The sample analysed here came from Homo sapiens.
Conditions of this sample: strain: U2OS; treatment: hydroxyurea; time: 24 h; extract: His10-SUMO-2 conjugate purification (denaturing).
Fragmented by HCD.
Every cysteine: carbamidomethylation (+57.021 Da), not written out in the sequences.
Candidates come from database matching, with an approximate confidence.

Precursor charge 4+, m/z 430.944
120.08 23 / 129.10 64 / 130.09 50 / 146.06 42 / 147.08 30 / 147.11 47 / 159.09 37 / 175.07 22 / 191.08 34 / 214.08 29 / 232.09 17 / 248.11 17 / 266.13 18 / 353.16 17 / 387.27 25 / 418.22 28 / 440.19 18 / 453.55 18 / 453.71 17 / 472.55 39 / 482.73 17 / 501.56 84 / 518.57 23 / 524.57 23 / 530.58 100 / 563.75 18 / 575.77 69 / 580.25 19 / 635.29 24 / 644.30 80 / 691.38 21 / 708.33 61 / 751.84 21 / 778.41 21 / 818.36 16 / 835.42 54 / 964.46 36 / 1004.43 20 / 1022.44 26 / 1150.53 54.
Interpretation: MSSGAHGEEGSARMWK [99%]
Modifications: none
Molecular formula: C70H109N23O24S2
Calculated monoisotopic mass: 1719.7457 Da
Backbone bonds with an ion: 11 of 15
Observed mass: 1719.747 Da
Peaks accounted for: {"530.58": "y15+++", "501.56": "y14+++", "644.30": "y11++", "575.77": "y10++", "129.10": "y1-H2O+", "708.33": "y13++", "835.42": "y7+", "1150.53": "y10+", "130.09": "y1-NH3+", "147.11": "y1+", "472.55": "y13+++", "159.09": "imm W", "964.46": "y8+", "191.08": "a2+", "147.08": "int. SS-CO", "214.08": "int. SSG-H2O", "418.22": "y7++", "175.07": "int. SS", "751.84": "y14++", "691.38": "y5+", "778.41": "y6+", "266.13": "int. GAH", "453.55": "y12+++", "353.16": "int. SGAH", "482.73": "y8++", "232.09": "int. SSG"}